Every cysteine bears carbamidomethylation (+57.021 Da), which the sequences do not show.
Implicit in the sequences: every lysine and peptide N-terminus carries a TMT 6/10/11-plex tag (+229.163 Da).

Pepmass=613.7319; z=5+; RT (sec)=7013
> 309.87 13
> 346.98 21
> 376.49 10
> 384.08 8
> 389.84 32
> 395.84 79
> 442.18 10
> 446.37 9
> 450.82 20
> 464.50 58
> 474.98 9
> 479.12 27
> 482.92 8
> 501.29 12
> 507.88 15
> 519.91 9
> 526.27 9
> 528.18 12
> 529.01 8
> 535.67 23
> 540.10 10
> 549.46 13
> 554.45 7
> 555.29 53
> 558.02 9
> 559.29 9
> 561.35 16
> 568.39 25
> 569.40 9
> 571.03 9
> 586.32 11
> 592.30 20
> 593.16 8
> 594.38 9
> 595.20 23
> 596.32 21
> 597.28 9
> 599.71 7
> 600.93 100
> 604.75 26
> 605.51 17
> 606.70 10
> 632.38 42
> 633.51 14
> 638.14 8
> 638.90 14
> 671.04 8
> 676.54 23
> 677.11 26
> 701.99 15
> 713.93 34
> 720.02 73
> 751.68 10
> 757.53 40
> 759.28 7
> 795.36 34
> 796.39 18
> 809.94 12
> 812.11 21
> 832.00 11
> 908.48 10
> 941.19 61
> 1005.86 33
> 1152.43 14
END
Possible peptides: {"LAFAYLEDLHSEFDEQHGKK": "99%"}
Mods: only the fixed ones | Monoisotopic mass: 3063.6274 Da | Precursor error: -1.4 ppm | Intensity explained: 51% | Bonds covered: 12 of 19 | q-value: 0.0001
What each peak is: 395.84 [y3++ +GKK], 464.50 [y4++ +H], 832.00 [y10++], 555.29 [y10+++], 600.93 [y11+++ +H], 720.02 [y14+++ +EDL], 757.53 [y15+++ +L], 561.35 [b3+ +LAF], 632.38 [b4+ +A], 795.36 [b5+ +Y], 908.48 [b6+ +L], 1152.43 [b8+ +ED], 701.99 [b10++ +LH], 809.94 [b12++ +SE], 941.19 [b14++ +FD], 1005.86 [b15++ +E], 759.28 [b17+++ +QH], 633.51 [b4+ iso1], 796.39 [b5+ iso1]

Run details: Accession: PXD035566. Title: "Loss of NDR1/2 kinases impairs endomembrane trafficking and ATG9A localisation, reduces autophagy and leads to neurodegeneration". Species sampled: Mus musculus. Experimental condition: strain: C57BL/6J background; material: hippocampus; time: postnatal day 20; extract: total proteome (phospho-enrichment flow-through), high-pH reversed-phase fraction; tmt mix: 5 control and 5 Ndr1/2 double knockout hippocampi; fraction: high-pH fraction 4. The digestion used trypsin. Acquisition: CID on Orbitrap Eclipse. Fragment m/z values are accurate only to about 0.5.